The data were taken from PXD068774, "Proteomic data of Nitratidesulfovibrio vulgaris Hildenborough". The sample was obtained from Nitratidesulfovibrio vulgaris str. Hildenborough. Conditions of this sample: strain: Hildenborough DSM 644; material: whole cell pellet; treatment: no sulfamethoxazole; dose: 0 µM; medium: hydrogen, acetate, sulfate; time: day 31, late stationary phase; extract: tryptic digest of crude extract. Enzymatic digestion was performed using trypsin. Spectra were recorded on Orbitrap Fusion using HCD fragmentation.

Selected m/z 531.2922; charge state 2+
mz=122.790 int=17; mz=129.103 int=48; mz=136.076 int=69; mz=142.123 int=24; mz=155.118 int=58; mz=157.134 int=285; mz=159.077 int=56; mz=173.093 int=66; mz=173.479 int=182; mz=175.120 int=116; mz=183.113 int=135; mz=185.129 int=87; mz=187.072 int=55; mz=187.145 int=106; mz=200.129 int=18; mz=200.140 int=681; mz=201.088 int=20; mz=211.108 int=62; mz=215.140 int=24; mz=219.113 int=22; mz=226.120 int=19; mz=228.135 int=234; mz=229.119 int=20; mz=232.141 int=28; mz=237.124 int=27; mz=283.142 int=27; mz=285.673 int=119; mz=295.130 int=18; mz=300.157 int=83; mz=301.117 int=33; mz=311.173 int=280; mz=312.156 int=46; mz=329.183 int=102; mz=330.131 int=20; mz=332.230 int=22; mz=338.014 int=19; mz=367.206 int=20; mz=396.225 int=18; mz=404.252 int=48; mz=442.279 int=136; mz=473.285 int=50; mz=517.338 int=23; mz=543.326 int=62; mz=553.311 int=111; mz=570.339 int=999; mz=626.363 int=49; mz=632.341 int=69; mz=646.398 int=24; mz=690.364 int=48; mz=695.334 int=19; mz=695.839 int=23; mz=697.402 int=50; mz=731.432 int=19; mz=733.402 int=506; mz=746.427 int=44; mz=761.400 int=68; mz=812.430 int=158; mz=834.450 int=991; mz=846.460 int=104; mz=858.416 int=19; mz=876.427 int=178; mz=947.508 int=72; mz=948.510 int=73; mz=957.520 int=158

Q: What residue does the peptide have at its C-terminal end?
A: Arginine (R).

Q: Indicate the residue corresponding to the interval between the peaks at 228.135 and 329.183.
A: Between the peaks lies a gap of 101.048, matching threonine (T), for which the residue mass is 101.048.

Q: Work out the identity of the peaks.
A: 175.120 -> y1 +R; 473.285 -> y4 +GQI; 570.339 -> y5 +P; 285.673 -> y5 2+; 733.402 -> y6 +Y; 367.206 -> y6 2+; 834.450 -> y7 +T; 228.135 -> b2 +NL; 329.183 -> b3 +T; 553.311 -> y5-NH3; 211.108 -> b2-NH3; 311.173 -> b3-H2O; 312.156 -> b3-NH3; 200.140 -> a2; 187.145 -> internal LT-CO; 215.140 -> internal LT; 283.142 -> internal PGQ; 396.225 -> internal PGQI; 136.076 -> Y immonium

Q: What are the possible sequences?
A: NLTYPGQIR [0.95]
Probable second peptide in the scan: AIDAM[+15.9949]TPIGR, 2+, precursor 530.78. Ions: 185.129 -> b2; 232.141 -> y2; 300.157 -> b3; 442.279 -> y4; 543.326 -> y5; 690.364 -> y6; 761.400 -> y7; 876.427 -> y8